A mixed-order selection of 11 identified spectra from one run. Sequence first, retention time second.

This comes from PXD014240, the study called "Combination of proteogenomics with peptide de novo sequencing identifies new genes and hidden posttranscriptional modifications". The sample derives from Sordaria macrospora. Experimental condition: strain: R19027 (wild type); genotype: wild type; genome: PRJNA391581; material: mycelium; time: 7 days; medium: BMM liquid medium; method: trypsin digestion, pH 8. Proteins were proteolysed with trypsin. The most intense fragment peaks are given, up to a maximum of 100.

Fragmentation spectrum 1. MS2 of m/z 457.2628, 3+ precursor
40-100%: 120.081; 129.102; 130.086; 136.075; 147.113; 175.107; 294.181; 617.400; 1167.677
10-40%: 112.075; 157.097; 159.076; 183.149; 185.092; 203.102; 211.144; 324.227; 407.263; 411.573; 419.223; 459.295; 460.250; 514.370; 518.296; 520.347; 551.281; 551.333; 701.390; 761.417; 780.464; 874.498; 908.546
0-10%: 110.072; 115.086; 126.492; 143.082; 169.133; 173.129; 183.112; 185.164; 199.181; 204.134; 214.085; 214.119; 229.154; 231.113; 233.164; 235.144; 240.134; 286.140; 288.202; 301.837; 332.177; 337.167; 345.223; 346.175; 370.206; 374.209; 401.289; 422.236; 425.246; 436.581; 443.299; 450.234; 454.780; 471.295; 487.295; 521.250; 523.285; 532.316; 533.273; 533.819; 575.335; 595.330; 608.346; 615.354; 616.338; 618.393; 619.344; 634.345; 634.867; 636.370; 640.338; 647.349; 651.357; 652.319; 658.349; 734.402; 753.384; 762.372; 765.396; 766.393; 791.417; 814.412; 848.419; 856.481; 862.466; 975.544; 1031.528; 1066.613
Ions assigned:
  147.113 y1 +K
  294.181 y2 +F
  407.263 y3 +I
  204.134 y3^2+
  520.347 y4 +L
  617.400 y5 +P
  780.464 y6 +Y
  908.546 y7 +K
  454.780 y7^2+
  1066.613 y9 +GT
  533.819 y9^2+
  1167.677 y10 +T
  634.867 y11^2+ +T
  203.102 b2 +TT
  753.384 b7
  129.102 y1-H2O
  130.086 y1-NH3
  575.335 y10-H2O^2+
  185.092 b2-H2O
  286.140 b3-H2O
  175.107 a2
  159.076 TG internal
  183.149 PL-CO internal
  211.144 PL internal
  324.227 PLI internal
  374.209 YPL internal
  450.234 GTKY internal
  471.295 PLIF internal
  120.081 imm(F)
  136.075 imm(Y)
Candidate: TTTGTKYPLIFK (confident)
Elution time: 38.1 minutes

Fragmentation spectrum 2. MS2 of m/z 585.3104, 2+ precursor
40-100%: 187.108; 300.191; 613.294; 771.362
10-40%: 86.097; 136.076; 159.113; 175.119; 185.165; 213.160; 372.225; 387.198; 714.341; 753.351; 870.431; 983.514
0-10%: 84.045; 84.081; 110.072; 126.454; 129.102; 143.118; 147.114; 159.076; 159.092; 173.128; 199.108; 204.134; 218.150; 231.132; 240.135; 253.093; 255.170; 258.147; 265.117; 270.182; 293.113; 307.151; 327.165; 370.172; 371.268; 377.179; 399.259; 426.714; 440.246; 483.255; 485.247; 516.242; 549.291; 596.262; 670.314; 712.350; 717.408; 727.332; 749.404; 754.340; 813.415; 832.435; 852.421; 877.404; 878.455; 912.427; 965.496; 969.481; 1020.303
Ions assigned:
  175.119 y1 +R
  387.198 y3 +PD
  516.242 y4 +E
  613.294 y5 +P
  307.151 y5^2+
  714.341 y6 +T
  771.362 y7 +G
  870.431 y8 +V
  983.514 y9 +L
  187.108 b2 +SV
  300.191 b3 +L
  399.259 b4 +V
  370.172 y3-NH3
  596.262 y5-NH3
  753.351 y7-H2O
  754.340 y7-NH3
  377.179 y7-H2O^2+
  852.421 y8-H2O
  426.714 y8-H2O^2+
  965.496 y9-H2O
  483.255 y9-H2O^2+
  159.113 a2
  159.076 GT internal
  185.165 VL-CO internal
  199.108 TP internal
  213.160 VL internal
  240.135 VGT-H2O internal
  258.147 VGT internal
  270.182 LVG internal
  84.045 imm(E-H2O)
  86.097 imm(L/I)
Candidate: SVLVGTPEPDR (confident)
Elution time: 30.8 minutes

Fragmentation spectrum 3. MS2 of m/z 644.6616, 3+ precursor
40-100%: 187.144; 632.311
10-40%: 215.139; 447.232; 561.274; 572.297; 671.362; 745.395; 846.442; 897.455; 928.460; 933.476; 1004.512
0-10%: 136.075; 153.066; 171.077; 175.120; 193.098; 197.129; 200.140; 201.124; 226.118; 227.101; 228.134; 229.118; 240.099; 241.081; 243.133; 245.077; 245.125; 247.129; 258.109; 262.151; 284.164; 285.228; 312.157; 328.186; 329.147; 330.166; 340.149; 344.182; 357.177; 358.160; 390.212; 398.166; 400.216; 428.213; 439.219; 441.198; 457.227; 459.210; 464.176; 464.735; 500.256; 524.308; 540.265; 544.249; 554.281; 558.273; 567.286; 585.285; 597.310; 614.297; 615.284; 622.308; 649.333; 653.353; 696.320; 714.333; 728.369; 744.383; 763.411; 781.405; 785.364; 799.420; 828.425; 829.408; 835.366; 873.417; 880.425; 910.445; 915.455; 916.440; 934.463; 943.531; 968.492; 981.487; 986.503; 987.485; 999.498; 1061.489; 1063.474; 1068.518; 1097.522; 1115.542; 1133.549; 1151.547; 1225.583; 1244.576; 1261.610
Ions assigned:
  175.120 y1 +R
  262.151 y2 +S
  390.212 y3 +Q
  447.232 y4 +G
  561.274 y5 +N
  632.311 y6 +A
  745.395 y7 +I
  846.442 y8 +T
  933.476 y9 +S
  1004.512 y10 +A
  1133.549 y11 +E
  567.286 y11^2+
  1261.610 y12 +Q
  215.139 b2 +TL
  344.182 b3 +E
  459.210 b4 +D
  572.297 b5 +L
  671.362 b6 +V
  799.420 b7 +Q
  928.460 b8 +E
  999.498 b9 +A
  245.125 y2-NH3
  544.249 y5-NH3
  614.297 y6-H2O
  615.284 y6-NH3
  728.369 y7-NH3
  828.425 y8-H2O
  916.440 y9-NH3
  986.503 y10-H2O
  987.485 y10-NH3
  1115.542 y11-H2O
  558.273 y11-H2O^2+
  1244.576 y12-NH3
  622.308 y12-H2O^2+
  197.129 b2-H2O
  441.198 b4-H2O
  554.281 b5-H2O
  653.353 b6-H2O
  781.405 b7-H2O
  910.445 b8-H2O
  981.487 b9-H2O
  1068.518 b10-H2O
  187.144 a2
  200.140 VQ-CO internal
  201.124 DL-CO internal
  228.134 VQ internal
  229.118 DL internal
  240.099 QE-H2O internal
  243.133 LE internal
  245.077 ED internal
  258.109 QE internal
  328.186 DLV internal
  329.147 QEA internal
  340.149 LED-H2O internal
  357.177 VQE internal
  358.160 LED internal
  400.216 TIAN internal
  428.213 VQEA internal
  457.227 EDLV internal
Candidate: TLEDLVQEASTIANGQSR (confident)
Elution time: 79.8 minutes

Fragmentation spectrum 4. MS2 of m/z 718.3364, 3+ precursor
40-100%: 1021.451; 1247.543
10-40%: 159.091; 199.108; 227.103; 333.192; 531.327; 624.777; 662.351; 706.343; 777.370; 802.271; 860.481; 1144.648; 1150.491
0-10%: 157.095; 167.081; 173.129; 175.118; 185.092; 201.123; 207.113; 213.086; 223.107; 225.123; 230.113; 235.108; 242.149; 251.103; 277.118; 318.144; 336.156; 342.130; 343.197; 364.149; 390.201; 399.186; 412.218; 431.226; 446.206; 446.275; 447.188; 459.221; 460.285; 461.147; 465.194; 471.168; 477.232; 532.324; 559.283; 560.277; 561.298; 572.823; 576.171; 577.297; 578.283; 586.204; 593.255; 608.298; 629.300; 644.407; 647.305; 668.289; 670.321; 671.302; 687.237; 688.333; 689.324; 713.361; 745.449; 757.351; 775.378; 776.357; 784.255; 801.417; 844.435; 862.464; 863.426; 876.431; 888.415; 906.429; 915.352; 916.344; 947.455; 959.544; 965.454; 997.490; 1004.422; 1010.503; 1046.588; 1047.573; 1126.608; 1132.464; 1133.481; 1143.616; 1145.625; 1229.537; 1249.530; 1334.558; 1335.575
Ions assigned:
  333.192 y2 +WK
  446.275 y3 +I
  561.298 y4 +D
  662.351 y5 +T
  777.370 y6 +D
  906.429 y7 +E
  1021.451 y8 +D
  1150.491 y9 +E
  1247.543 y10 +P
  1334.558 y11 +S
  242.149 b2 +IQ
  343.197 b3 +T
  577.297 b5 +SF
  706.343 b6 +E
  888.415 y7-H2O
  1004.422 y8-NH3
  1132.464 y9-H2O
  1229.537 y10-H2O
  225.123 b2-NH3
  412.218 b4-H2O
  559.283 b5-H2O
  560.277 b5-NH3
  688.333 b6-H2O
  689.324 b6-NH3
  801.417 b7-H2O
  167.081 SP-H2O internal
  173.129 LS-CO internal
  185.092 SP internal
  199.108 PE-CO internal
  201.123 LS internal
  207.113 SF-CO internal
  227.103 PE internal
  230.113 QT internal
  235.108 SF internal
  277.118 FE internal
  318.144 TSF-H2O internal
  336.156 TSF internal
  342.130 PED internal
  364.149 SFE internal
  390.201 FEL internal
  461.147 DEDT internal
  465.194 TSFE internal
  477.232 SFEL internal
  159.091 imm(W)
Candidate: IQTSFELSPEDEDTDIWK (confident)
Another precursor seems to contribute: GKQANLYSFPSVDTLATALR (3+, m/z 718.05): y1 175.118, y4 460.285, y5 531.327, y6 644.407, y8 860.481, y10 1046.588
Elution time: 72.4 minutes

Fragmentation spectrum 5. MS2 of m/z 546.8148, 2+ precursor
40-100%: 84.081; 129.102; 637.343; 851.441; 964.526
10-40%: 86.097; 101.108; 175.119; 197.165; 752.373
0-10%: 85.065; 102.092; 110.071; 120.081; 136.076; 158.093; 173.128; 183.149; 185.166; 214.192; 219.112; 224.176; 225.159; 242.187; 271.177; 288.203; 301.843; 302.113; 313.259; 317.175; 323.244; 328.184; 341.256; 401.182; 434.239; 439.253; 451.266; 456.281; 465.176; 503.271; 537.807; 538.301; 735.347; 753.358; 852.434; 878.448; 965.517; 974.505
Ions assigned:
  175.119 y1 +R
  288.203 y2 +L
  451.266 y3 +Y
  637.343 y4 +W
  752.373 y5 +D
  851.441 y6 +V
  964.526 y7 +L
  242.187 b2 +KL
  341.256 b3 +V
  456.281 b4 +D
  158.093 y1-NH3
  271.177 y2-NH3
  434.239 y3-NH3
  735.347 y5-NH3
  224.176 b2-H2O
  225.159 b2-NH3
  323.244 b3-H2O
  439.253 b4-NH3
  101.108 a1
  214.192 a2
  313.259 a3
  537.807 p-H2O^2+
  538.301 p-NH3^2+
  302.113 DW internal
  328.184 LVD internal
  401.182 VDW internal
  465.176 DWY internal
  84.081 imm(K-NH3)
  86.097 imm(L/I)
  136.076 imm(Y)
Candidate: KLVDWYLR (confident)
Elution time: 43.9 minutes

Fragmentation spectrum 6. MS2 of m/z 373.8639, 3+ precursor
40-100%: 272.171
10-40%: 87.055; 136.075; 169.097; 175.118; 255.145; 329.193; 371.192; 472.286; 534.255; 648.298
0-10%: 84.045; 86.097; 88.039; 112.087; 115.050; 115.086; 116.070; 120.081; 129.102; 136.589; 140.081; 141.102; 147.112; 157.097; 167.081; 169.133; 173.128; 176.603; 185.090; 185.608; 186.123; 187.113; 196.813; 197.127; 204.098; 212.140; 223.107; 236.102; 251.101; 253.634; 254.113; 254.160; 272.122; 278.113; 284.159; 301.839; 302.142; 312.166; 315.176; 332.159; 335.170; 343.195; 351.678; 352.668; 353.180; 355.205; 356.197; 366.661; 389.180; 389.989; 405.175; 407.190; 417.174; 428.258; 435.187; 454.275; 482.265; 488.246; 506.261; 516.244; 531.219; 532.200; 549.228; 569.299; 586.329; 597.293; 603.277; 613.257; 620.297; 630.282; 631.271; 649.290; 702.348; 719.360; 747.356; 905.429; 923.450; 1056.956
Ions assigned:
  175.118 y1 +R
  272.171 y2 +P
  136.589 y2^2+
  187.113 y3^2+ +T
  472.286 y4 +V
  586.329 y5 +N
  923.450 y8 +SSY
  197.127 b2 +VP
  284.159 b3 +S
  371.192 b4 +S
  534.255 b5 +Y
  648.298 b6 +N
  747.356 b7 +V
  254.160 y2-H2O
  255.145 y2-NH3
  355.205 y3-H2O
  356.197 y3-NH3
  454.275 y4-H2O
  569.299 y5-NH3
  353.180 b4-H2O
  516.244 b5-H2O
  630.282 b6-H2O
  631.271 b6-NH3
  169.133 a2
  343.195 a4
  506.261 a5
  157.097 PS-CO internal
  167.081 PS-H2O internal
  185.090 PS internal
  223.107 SY-CO internal
  251.101 SY internal
  254.113 PSS-H2O internal
  272.122 PSS internal
  278.113 YN internal
  435.187 PSSY internal
  549.228 PSSYN internal
  87.055 imm(N)
  112.087 imm(R-NH3)
  136.075 imm(Y)
Candidate: VPSSYNVTPR (confident)
Elution time: 20.9 minutes

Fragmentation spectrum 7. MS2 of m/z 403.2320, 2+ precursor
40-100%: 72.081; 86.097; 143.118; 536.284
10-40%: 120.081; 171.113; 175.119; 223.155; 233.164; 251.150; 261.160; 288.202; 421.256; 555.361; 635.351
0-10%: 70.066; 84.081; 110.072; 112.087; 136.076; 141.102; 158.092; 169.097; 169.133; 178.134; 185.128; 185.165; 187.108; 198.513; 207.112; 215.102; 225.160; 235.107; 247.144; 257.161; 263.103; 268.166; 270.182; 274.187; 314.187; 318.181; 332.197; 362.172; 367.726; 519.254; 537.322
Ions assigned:
  175.119 y1 +R
  274.187 y2 +V
  421.256 y3 +F
  536.284 y4 +D
  635.351 y5 +V
  318.181 y5^2+
  171.113 b2 +GL
  270.182 b3 +V
  158.092 y1-NH3
  257.161 y2-NH3
  519.254 y4-NH3
  143.118 a2
  187.108 VD-CO internal
  215.102 VD internal
  235.107 DF-CO internal
  247.144 FV internal
  263.103 DF internal
  362.172 VDF internal
  72.081 imm(V)
  86.097 imm(L/I)
  112.087 imm(R-NH3)
  120.081 imm(F)
Candidate: GLVDFVR (confident)
Elution time: 47.8 minutes

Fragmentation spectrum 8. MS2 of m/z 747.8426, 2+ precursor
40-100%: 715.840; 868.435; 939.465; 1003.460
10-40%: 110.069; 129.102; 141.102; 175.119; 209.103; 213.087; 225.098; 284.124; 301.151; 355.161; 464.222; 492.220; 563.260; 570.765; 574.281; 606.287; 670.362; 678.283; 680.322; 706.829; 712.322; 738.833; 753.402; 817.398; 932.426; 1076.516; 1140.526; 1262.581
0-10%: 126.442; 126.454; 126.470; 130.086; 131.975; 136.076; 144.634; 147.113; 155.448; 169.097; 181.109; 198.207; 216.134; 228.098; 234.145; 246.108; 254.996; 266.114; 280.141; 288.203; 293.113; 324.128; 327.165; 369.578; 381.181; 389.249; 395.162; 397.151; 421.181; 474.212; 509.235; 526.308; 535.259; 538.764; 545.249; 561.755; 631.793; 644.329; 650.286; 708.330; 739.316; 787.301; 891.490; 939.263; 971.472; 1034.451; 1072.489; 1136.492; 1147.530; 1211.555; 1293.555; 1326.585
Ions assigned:
  175.119 y1 +R
  288.203 y2 +I
  389.249 y3 +T
  526.308 y4 +H
  670.362 y6 +GS
  817.398 y7 +M[+15.9949]
  932.426 y8 +D
  1003.460 y9 +A
  1140.526 y10 +H
  570.765 y10^2+
  1211.555 y11 +A
  606.287 y11^2+
  1326.585 y12 +D
  712.322 y13^2+ +P
  169.097 b2 +AP
  284.124 b3 +D
  355.161 b4 +A
  492.220 b5 +H
  563.260 b6 +A
  678.283 b7 +D
  753.402 y7-CH4SO
  939.465 y9-CH4SO
  1076.516 y10-CH4SO
  538.764 y10-CH4SO^2+
  561.755 y10-H2O^2+
  574.281 y11-CH4SO^2+
  1262.581 y12-CH4SO
  680.322 y13-CH4SO^2+
  266.114 b3-H2O
  474.212 b5-H2O
  545.249 b6-H2O
  141.102 a2
  327.165 a4
  464.222 a5
  535.259 a6
  650.286 a7
  715.840 p-CH4SO^2+
  738.833 p-H2O^2+
  181.109 AH-CO internal
  209.103 AH internal
  213.087 PD internal
  225.098 SH internal
  280.141 AHA internal
  324.128 DAH internal
  421.181 PDAH internal
  110.069 imm(H)
Candidate: APDAHADM[+15.9949]GSHTIR (confident)
Elution time: 6.0 minutes

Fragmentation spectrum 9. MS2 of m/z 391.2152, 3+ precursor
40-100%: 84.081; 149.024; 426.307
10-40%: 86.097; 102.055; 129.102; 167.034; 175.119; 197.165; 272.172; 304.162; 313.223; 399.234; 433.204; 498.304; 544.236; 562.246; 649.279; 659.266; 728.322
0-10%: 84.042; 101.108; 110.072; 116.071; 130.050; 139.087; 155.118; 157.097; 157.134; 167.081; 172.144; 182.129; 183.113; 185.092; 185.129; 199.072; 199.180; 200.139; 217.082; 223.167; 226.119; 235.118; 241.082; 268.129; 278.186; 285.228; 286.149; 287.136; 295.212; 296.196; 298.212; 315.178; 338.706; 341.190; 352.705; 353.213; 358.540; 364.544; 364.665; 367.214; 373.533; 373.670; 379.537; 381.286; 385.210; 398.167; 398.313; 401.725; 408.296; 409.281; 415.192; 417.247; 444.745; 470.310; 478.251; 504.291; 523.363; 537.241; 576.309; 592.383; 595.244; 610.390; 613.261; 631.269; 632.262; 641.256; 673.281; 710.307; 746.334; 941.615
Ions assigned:
  175.119 y1 +R
  304.162 y2 +E
  433.204 y3 +E
  562.246 y4 +E
  649.279 y5 +S
  746.334 y6 +P
  373.670 y6^2+
  200.139 b2 +KA
  313.223 b3 +L
  426.307 b4 +L
  523.363 b5 +P
  610.390 b6 +S
  286.149 y2-H2O
  287.136 y2-NH3
  415.192 y3-H2O
  544.236 y4-H2O
  631.269 y5-H2O
  728.322 y6-H2O
  364.665 y6-H2O^2+
  182.129 b2-H2O
  183.113 b2-NH3
  295.212 b3-H2O
  296.196 b3-NH3
  408.296 b4-H2O
  409.281 b4-NH3
  592.383 b6-H2O
  101.108 a1
  172.144 a2
  285.228 a3
  398.313 a4
  385.210 p-H2O^3+
  157.097 PS-CO internal
  157.134 AL-CO internal
  167.081 PS-H2O internal
  185.092 PS internal
  185.129 AL internal
  199.072 SE-H2O internal
  217.082 SE internal
  298.212 ALL internal
  84.081 imm(K-NH3)
  86.097 imm(L/I)
  102.055 imm(E)
Candidate: KALLPSEEER (confident)
Elution time: 12.3 minutes

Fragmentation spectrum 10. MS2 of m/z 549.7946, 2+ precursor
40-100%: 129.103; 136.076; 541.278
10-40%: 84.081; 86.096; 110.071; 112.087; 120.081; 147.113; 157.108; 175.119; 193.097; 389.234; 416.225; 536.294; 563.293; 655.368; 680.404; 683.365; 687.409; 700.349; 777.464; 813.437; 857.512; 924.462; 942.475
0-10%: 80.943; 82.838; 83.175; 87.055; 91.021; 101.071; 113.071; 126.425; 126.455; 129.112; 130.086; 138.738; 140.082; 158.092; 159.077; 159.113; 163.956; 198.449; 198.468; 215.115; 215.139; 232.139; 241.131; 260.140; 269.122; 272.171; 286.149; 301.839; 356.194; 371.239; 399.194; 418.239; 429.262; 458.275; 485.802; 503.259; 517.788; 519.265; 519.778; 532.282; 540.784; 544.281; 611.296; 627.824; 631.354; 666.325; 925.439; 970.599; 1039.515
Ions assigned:
  175.119 y1 +R
  232.139 y2 +G
  416.225 y4 +PS
  563.293 y5 +F
  700.349 y6 +H
  813.437 y7 +I
  942.475 y8 +E
  286.149 b2 +RE
  536.294 b4 +IH
  683.365 b5 +F
  924.462 b8 +PSG
  157.108 y1-H2O
  158.092 y1-NH3
  215.115 y2-NH3
  399.194 y4-NH3
  925.439 y8-NH3
  269.122 b2-NH3
  519.265 b4-NH3
  260.140 b4-NH3^2+
  666.325 b5-NH3
  129.112 a1
  371.239 a3
  655.368 a5
  540.784 p-H2O^2+
  541.278 p-NH3^2+
  86.096 imm(L/I)
  110.071 imm(H)
  112.087 imm(R-NH3)
  120.081 imm(F)
Candidate: REIHFPSGR (confident)
Elution time: 9.2 minutes

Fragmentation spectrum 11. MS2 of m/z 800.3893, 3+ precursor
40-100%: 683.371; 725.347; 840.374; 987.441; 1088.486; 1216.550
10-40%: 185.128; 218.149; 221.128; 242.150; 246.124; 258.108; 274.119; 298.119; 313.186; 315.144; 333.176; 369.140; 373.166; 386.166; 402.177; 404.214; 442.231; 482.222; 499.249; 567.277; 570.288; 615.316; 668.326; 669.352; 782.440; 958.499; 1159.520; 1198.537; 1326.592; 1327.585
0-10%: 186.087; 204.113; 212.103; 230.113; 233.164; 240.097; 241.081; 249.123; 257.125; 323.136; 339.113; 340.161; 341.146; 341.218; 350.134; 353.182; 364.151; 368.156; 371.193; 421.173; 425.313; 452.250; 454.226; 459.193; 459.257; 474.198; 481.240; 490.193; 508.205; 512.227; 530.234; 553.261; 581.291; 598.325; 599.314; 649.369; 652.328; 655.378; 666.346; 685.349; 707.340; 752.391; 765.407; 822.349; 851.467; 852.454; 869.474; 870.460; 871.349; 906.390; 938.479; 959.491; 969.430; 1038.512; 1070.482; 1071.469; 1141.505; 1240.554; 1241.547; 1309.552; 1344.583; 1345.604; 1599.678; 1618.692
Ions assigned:
  218.149 y2 +AK
  333.176 y3 +D
  404.214 y4 +A
  567.277 y5 +Y
  668.326 y6 +T
  725.347 y7 +G
  840.374 y8 +D
  987.441 y9 +F
  1088.486 y10 +T
  1159.520 y11 +A
  1216.550 y12 +G
  185.128 b2 +AI
  313.186 b3 +Q
  442.231 b4 +E
  570.288 b5 +Q
  683.371 b6 +I
  782.440 b7 +V
  869.474 b8 +S
  707.340 y7-H2O
  969.430 y9-H2O
  1070.482 y10-H2O
  1071.469 y10-NH3
  1141.505 y11-H2O
  1198.537 y12-H2O
  1326.592 y13-H2O
  1327.585 y13-NH3
  553.261 b5-NH3
  666.346 b6-NH3
  765.407 b7-NH3
  851.467 b8-H2O
  852.454 b8-NH3
  1038.512 b9-NH3
  655.378 a6
  186.087 QG internal
  212.103 GAT-H2O internal
  221.128 TF-CO internal
  230.113 GAT internal
  240.097 QE-H2O internal
  242.150 IQ internal
  246.124 SW-CO internal
  249.123 TF internal
  257.125 QGA internal
  258.108 QE internal
  274.119 SW internal
  315.144 WQ internal
  341.218 QIV internal
  350.134 YAD internal
  353.182 IQE-H2O internal
  364.151 TFD internal
  368.156 QEQ-H2O internal
  371.193 IQE internal
  386.166 QEQ internal
  402.177 SWQ internal
  421.173 TFDG internal
  499.249 IQEQ internal
Candidate: AIQEQIVSWQGATFDGTYADAK (confident)
Elution time: 70.0 minutes